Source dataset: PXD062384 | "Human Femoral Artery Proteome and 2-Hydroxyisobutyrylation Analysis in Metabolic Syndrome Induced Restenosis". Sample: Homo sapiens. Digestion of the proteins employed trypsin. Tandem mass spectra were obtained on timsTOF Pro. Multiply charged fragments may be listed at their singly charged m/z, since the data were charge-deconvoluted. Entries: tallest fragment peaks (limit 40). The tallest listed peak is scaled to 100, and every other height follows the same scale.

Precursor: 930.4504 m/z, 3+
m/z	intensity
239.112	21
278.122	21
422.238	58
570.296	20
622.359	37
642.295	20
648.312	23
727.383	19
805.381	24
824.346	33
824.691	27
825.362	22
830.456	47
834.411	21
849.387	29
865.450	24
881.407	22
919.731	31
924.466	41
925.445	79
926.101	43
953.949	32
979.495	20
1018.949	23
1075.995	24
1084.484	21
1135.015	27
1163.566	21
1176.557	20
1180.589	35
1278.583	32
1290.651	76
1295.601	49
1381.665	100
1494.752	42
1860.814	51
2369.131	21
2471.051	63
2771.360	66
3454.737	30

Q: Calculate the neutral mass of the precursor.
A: The value is 2788.329 Da, the product of (m/z − 1.00728) and 3.

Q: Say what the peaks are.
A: y3 (422.238), y5 (622.359), y7 (865.450), y8 (979.495), y11 (1180.589), y12 (1295.601), y12^2+ (648.312), y15^2+ (849.387), y16 (1860.814), b5 (570.296), b7 (830.456), b11 (1381.665), b12 (1494.752), b13^2+ (805.381), b19^2+ (1084.484), b20^2+ (1135.015), y11-NH3 (1163.566), y12-NH3 (1278.583), b17-H2O^2+ (953.949), b19-NH3^2+ (1075.995)

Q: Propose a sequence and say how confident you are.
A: KANQQFLVYC[+57.0215]EIDGSGNGWTVFQK
Conf.: 99%

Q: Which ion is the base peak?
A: The m/z 1381.665 peak is b11, meaning the first 11 residues (KANQQFLVYCE), charge 1+.